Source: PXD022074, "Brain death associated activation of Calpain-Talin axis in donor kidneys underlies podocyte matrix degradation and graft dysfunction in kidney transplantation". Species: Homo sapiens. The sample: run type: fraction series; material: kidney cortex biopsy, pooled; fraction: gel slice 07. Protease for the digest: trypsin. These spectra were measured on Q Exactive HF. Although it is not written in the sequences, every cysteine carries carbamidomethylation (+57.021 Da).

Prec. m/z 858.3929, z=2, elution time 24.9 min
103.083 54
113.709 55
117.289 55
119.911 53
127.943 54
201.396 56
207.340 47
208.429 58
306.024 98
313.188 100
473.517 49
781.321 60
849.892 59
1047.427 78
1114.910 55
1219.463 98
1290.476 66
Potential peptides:
  LAQLAGDHECGSSSQR (90%)
Mods: only the fixed ones; Molecular formula: C67H110N24O27S; Error: +1.1 ppm; Matched intensity: 36%; Bond coverage: 4 of 15; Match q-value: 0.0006; Protein: Inner nuclear membrane protein Man1 (LEMD3, Q9Y2U8); Residues: 538-553; Measured neutral mass: 1714.771 Da; Stretches of unproven order: L1-Q3, L4-A5, G6-D7, H8-E9, C10-R16
Assignments: 313.188 = b3; 781.321 = y7; 849.892 = prec-NH3++; 1047.427 = y9; 1219.463 = y11